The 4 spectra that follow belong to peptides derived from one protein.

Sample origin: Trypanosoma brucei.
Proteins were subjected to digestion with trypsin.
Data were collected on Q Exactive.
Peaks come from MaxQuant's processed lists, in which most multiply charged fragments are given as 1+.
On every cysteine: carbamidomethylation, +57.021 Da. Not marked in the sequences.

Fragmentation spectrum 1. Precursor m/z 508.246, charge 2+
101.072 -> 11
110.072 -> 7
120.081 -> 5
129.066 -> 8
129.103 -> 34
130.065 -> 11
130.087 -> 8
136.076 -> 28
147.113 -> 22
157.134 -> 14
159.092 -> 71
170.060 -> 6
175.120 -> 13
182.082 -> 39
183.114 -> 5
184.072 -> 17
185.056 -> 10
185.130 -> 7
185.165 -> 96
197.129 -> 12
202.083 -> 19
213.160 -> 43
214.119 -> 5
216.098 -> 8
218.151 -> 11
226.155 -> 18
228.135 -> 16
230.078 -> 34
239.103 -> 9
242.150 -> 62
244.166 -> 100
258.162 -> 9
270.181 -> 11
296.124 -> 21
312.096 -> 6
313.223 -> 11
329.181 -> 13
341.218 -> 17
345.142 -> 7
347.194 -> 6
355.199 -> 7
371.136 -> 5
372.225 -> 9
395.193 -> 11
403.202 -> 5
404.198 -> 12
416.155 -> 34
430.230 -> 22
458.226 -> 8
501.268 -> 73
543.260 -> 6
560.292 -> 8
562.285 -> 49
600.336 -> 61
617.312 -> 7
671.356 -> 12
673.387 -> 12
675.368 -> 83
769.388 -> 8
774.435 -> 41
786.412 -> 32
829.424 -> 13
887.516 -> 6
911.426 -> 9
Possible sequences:
1. NDWVAGEPK, probability 0.99
Fragment ions:
101.072 -> 11 [n/a]
110.072 -> 7 [n/a]
120.081 -> 5 [n/a]
129.066 -> 8 [n/a]
129.103 -> 34 [y1-18]
130.065 -> 11 [n/a]
130.087 -> 8 [y1-17]
136.076 -> 28 [n/a]
147.113 -> 22 [y1]
157.134 -> 14 [n/a]
159.092 -> 71 [immonium W]
170.060 -> 6 [n/a]
175.120 -> 13 [n/a]
182.082 -> 39 [n/a]
183.114 -> 5 [n/a]
184.072 -> 17 [n/a]
185.056 -> 10 [n/a]
185.130 -> 7 [n/a]
185.165 -> 96 [n/a]
197.129 -> 12 [n/a]
202.083 -> 19 [a2]
213.160 -> 43 [n/a]
214.119 -> 5 [n/a]
216.098 -> 8 [n/a]
218.151 -> 11 [n/a]
226.155 -> 18 [y2-18]
228.135 -> 16 [internal VAG]
230.078 -> 34 [b2]
239.103 -> 9 [n/a]
242.150 -> 62 [n/a]
244.166 -> 100 [y2]
258.162 -> 9 [n/a]
270.181 -> 11 [n/a]
296.124 -> 21 [n/a]
312.096 -> 6 [n/a]
313.223 -> 11 [n/a]
329.181 -> 13 [n/a]
341.218 -> 17 [n/a]
345.142 -> 7 [n/a]
347.194 -> 6 [n/a]
355.199 -> 7 [y3-18]
371.136 -> 5 [n/a]
372.225 -> 9 [n/a]
395.193 -> 11 [n/a]
403.202 -> 5 [n/a]
404.198 -> 12 [n/a]
416.155 -> 34 [b3]
430.230 -> 22 [y4]
458.226 -> 8 [n/a]
501.268 -> 73 [y5]
543.260 -> 6 [n/a]
560.292 -> 8 [n/a]
562.285 -> 49 [n/a]
600.336 -> 61 [y6]
617.312 -> 7 [n/a]
671.356 -> 12 [n/a]
673.387 -> 12 [n/a]
675.368 -> 83 [n/a]
769.388 -> 8 [y7-17]
774.435 -> 41 [n/a]
786.412 -> 32 [y7]
829.424 -> 13 [n/a]
887.516 -> 6 [n/a]
911.426 -> 9 [n/a]

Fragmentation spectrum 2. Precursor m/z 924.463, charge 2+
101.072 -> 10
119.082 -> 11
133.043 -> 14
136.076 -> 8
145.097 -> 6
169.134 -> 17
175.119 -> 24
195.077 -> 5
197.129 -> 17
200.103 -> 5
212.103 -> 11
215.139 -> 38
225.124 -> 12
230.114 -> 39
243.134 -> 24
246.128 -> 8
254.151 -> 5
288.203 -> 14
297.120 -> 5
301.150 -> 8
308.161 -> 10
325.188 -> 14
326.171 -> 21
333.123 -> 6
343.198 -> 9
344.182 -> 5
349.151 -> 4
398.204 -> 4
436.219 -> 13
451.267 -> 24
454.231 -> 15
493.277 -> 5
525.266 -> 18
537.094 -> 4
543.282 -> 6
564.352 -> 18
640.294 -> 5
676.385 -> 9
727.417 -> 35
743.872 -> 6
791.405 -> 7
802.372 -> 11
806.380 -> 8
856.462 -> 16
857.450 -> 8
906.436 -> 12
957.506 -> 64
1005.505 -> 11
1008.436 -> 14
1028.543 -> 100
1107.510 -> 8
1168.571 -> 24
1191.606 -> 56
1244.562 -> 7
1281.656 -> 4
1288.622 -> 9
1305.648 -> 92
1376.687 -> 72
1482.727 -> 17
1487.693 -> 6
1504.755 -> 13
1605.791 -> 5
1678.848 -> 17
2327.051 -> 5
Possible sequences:
1. ELTQANYATEYLYLR, probability 0.99
Fragment ions:
101.072 -> 10 [immonium Q]
119.082 -> 11 [n/a]
133.043 -> 14 [n/a]
136.076 -> 8 [immonium Y]
145.097 -> 6 [n/a]
169.134 -> 17 [n/a]
175.119 -> 24 [y1]
195.077 -> 5 [n/a]
197.129 -> 17 [n/a]
200.103 -> 5 [internal QA]
212.103 -> 11 [internal TQ-18]
215.139 -> 38 [a2]
225.124 -> 12 [b2-18]
230.114 -> 39 [internal TQ]
243.134 -> 24 [b2]
246.128 -> 8 [n/a]
254.151 -> 5 [n/a]
288.203 -> 14 [y2]
297.120 -> 5 [n/a]
301.150 -> 8 [internal TQA]
308.161 -> 10 [n/a]
325.188 -> 14 [internal LTQ-18]
326.171 -> 21 [b3-18]
333.123 -> 6 [n/a]
343.198 -> 9 [internal LTQ]
344.182 -> 5 [b3]
349.151 -> 4 [internal ANY]
398.204 -> 4 [n/a]
436.219 -> 13 [n/a]
451.267 -> 24 [y3]
454.231 -> 15 [b4-18]
493.277 -> 5 [n/a]
525.266 -> 18 [b5-18]
537.094 -> 4 [n/a]
543.282 -> 6 [b5]
564.352 -> 18 [y4]
640.294 -> 5 [b6-17]
676.385 -> 9 [n/a]
727.417 -> 35 [y5]
743.872 -> 6 [y12-18^2]
791.405 -> 7 [n/a]
802.372 -> 11 [b7-18]
806.380 -> 8 [n/a]
856.462 -> 16 [y6]
857.450 -> 8 [n/a]
906.436 -> 12 [n/a]
957.506 -> 64 [y7]
1005.505 -> 11 [n/a]
1008.436 -> 14 [n/a]
1028.543 -> 100 [y8]
1107.510 -> 8 [n/a]
1168.571 -> 24 [n/a]
1191.606 -> 56 [y9]
1244.562 -> 7 [n/a]
1281.656 -> 4 [n/a]
1288.622 -> 9 [y10-17]
1305.648 -> 92 [y10]
1376.687 -> 72 [y11]
1482.727 -> 17 [n/a]
1487.693 -> 6 [n/a]
1504.755 -> 13 [y12]
1605.791 -> 5 [y13]
1678.848 -> 17 [n/a]
2327.051 -> 5 [n/a]

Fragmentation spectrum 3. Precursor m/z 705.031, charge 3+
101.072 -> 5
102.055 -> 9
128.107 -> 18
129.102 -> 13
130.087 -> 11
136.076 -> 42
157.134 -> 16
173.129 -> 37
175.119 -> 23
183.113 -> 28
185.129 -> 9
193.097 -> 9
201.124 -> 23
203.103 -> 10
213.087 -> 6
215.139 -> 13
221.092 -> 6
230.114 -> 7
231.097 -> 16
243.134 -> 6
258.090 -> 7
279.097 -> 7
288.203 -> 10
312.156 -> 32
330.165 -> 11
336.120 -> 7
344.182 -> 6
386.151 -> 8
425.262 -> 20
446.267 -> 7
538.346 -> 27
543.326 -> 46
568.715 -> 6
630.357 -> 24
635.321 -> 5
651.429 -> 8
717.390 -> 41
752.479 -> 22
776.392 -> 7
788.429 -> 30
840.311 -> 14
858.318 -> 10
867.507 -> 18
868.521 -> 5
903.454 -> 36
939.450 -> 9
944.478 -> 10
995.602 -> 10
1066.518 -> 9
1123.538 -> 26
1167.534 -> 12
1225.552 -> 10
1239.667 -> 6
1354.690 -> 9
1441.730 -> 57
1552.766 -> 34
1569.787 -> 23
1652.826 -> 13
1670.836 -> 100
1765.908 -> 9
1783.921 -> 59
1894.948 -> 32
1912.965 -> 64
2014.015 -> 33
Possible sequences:
1. VTELTQSDDEKDTILHIR, probability 0.99
Fragment ions:
101.072 -> 5 [immonium Q]
102.055 -> 9 [immonium E]
128.107 -> 18 [n/a]
129.102 -> 13 [n/a]
130.087 -> 11 [n/a]
136.076 -> 42 [n/a]
157.134 -> 16 [n/a]
173.129 -> 37 [a2]
175.119 -> 23 [y1]
183.113 -> 28 [b2-18]
185.129 -> 9 [n/a]
193.097 -> 9 [n/a]
201.124 -> 23 [b2]
203.103 -> 10 [internal TE-28]
213.087 -> 6 [internal TE-18]
215.139 -> 13 [internal LT]
221.092 -> 6 [n/a]
230.114 -> 7 [internal TQ]
231.097 -> 16 [internal TE]
243.134 -> 6 [internal EL]
258.090 -> 7 [n/a]
279.097 -> 7 [n/a]
288.203 -> 10 [y2]
312.156 -> 32 [b3-18]
330.165 -> 11 [b3]
336.120 -> 7 [n/a]
344.182 -> 6 [internal TEL]
386.151 -> 8 [n/a]
425.262 -> 20 [y3]
446.267 -> 7 [n/a]
538.346 -> 27 [y4]
543.326 -> 46 [n/a]
568.715 -> 6 [n/a]
630.357 -> 24 [n/a]
635.321 -> 5 [n/a]
651.429 -> 8 [y5]
717.390 -> 41 [n/a]
752.479 -> 22 [y6]
776.392 -> 7 [y13-18^2]
788.429 -> 30 [n/a]
840.311 -> 14 [n/a]
858.318 -> 10 [n/a]
867.507 -> 18 [y7]
868.521 -> 5 [n/a]
903.454 -> 36 [n/a]
939.450 -> 9 [n/a]
944.478 -> 10 [n/a]
995.602 -> 10 [y8]
1066.518 -> 9 [n/a]
1123.538 -> 26 [n/a]
1167.534 -> 12 [n/a]
1225.552 -> 10 [n/a]
1239.667 -> 6 [y10]
1354.690 -> 9 [y11]
1441.730 -> 57 [y12]
1552.766 -> 34 [y13-17]
1569.787 -> 23 [y13]
1652.826 -> 13 [y14-18]
1670.836 -> 100 [y14]
1765.908 -> 9 [y15-18]
1783.921 -> 59 [y15]
1894.948 -> 32 [y16-18]
1912.965 -> 64 [y16]
2014.015 -> 33 [y17]

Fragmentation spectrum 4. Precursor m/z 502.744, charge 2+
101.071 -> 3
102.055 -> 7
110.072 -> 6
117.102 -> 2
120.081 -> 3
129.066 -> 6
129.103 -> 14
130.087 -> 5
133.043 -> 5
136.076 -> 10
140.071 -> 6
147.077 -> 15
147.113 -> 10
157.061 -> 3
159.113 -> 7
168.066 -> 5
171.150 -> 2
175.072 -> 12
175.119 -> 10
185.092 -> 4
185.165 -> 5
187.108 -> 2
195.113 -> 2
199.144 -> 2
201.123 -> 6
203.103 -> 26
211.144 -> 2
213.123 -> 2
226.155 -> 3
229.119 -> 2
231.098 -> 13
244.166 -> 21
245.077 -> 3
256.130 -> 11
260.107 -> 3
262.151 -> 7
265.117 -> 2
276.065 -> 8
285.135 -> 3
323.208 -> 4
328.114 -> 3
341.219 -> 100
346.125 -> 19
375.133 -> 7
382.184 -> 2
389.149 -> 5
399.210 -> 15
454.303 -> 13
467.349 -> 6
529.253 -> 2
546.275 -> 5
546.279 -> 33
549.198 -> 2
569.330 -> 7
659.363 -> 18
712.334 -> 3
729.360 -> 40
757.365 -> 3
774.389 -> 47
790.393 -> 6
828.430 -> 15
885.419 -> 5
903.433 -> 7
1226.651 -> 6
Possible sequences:
1. TEDIFHSR, probability 0.99
Fragment ions:
101.071 -> 3 [n/a]
102.055 -> 7 [immonium E]
110.072 -> 6 [immonium H]
117.102 -> 2 [n/a]
120.081 -> 3 [immonium F]
129.066 -> 6 [n/a]
129.103 -> 14 [n/a]
130.087 -> 5 [n/a]
133.043 -> 5 [n/a]
136.076 -> 10 [n/a]
140.071 -> 6 [n/a]
147.077 -> 15 [n/a]
147.113 -> 10 [n/a]
157.061 -> 3 [n/a]
159.113 -> 7 [n/a]
168.066 -> 5 [n/a]
171.150 -> 2 [n/a]
175.072 -> 12 [n/a]
175.119 -> 10 [y1]
185.092 -> 4 [n/a]
185.165 -> 5 [n/a]
187.108 -> 2 [n/a]
195.113 -> 2 [n/a]
199.144 -> 2 [n/a]
201.123 -> 6 [n/a]
203.103 -> 26 [a2]
211.144 -> 2 [n/a]
213.123 -> 2 [n/a]
226.155 -> 3 [n/a]
229.119 -> 2 [n/a]
231.098 -> 13 [b2]
244.166 -> 21 [n/a]
245.077 -> 3 [n/a]
256.130 -> 11 [n/a]
260.107 -> 3 [n/a]
262.151 -> 7 [y2]
265.117 -> 2 [n/a]
276.065 -> 8 [n/a]
285.135 -> 3 [n/a]
323.208 -> 4 [n/a]
328.114 -> 3 [b3-18]
341.219 -> 100 [n/a]
346.125 -> 19 [b3]
375.133 -> 7 [n/a]
382.184 -> 2 [y3-17]
389.149 -> 5 [n/a]
399.210 -> 15 [y3]
454.303 -> 13 [n/a]
467.349 -> 6 [n/a]
529.253 -> 2 [y4-17]
546.275 -> 5 [n/a]
546.279 -> 33 [y4]
549.198 -> 2 [n/a]
569.330 -> 7 [n/a]
659.363 -> 18 [y5]
712.334 -> 3 [n/a]
729.360 -> 40 [n/a]
757.365 -> 3 [y6-17]
774.389 -> 47 [y6]
790.393 -> 6 [n/a]
828.430 -> 15 [n/a]
885.419 -> 5 [y7-18]
903.433 -> 7 [y7]
1226.651 -> 6 [n/a]

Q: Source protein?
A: Uncharacterized protein (Tb11.01.8770, Q380Y7).

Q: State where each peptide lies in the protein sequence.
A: ELTQANYATEYLYLR (32-46), TEDIFHSR (276-283), VTELTQSDDEKDTILHIR (368-385), NDWVAGEPK (521-529).

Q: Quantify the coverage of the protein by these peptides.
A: The peptides cover 50 of the 1004 residues, i.e. 5%.